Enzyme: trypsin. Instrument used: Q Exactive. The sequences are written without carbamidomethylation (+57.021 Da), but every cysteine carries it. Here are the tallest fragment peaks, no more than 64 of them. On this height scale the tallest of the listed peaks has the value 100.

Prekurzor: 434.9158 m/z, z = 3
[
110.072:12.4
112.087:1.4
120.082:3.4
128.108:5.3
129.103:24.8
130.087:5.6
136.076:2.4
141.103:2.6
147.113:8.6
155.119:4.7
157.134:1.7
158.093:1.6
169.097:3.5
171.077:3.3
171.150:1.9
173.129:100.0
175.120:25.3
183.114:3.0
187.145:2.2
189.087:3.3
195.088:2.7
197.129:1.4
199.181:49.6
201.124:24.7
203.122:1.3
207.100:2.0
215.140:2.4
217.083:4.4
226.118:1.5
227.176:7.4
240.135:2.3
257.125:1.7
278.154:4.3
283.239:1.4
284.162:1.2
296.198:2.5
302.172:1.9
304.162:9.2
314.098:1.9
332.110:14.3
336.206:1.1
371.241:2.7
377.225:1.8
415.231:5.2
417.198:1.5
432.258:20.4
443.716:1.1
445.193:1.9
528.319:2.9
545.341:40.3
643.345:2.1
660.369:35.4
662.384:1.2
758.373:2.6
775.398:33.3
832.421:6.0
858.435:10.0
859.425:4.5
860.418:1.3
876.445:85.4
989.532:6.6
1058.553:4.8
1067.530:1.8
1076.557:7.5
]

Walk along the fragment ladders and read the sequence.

The precursor appears at m/z 434.9158 with charge 3+; its neutral mass is 1301.726 Da.

y series | from C-terminus | start H2O + H+ (19.018):
y1 175.120: +156.102 = R
y2 304.162: +129.042 = E
y3 432.258: +128.096 = K
y4 545.341: +113.083 = L/I
y5 660.369: +115.028 = D
y6 775.398: +115.029 = D
y7 876.445: +101.047 = T
y8 989.532: +113.087 = L/I
y9 1076.557: +87.025 = S
Remainder from the last y ion to MH+: 226.18 = a mass that would fit L/I + L/I

Sequence with mass gaps: (226.18 Da)SLTDDLKER. Any L could be I.

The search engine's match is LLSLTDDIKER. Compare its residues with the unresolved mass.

Gap 226.18 -> LL (226.168)
Calculated mass 1301.719 Da; observed 1301.726 Da.

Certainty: 99%
Fragment matches: y1 (175.120); y2 (304.162); y3 (432.258); y4 (545.341); y5 (660.369); y6 (775.398); y7 (876.445); y8 (989.532); y9 (1076.557); b2 (227.176); y1-NH3 (158.093); y3-NH3 (415.231); y4-NH3 (528.319); y5-NH3 (643.345); y6-NH3 (758.373); y7-H2O (858.435); y7-NH3 (859.425); y9-H2O (1058.553); b3-H2O (296.198); a2 (199.181); internal LS-CO (173.129); internal LS-H2O (183.114); internal LT-CO (187.145); internal TD-CO (189.087); internal LT-H2O (197.129); internal LS (201.124); internal LT (215.140); internal TD (217.083); internal SLT-H2O (284.162); internal SLT (302.172); internal TDD-H2O (314.098); internal TDD (332.110); internal SLTD (417.198); internal LTDD (445.193); imm(R-NH3) (112.087)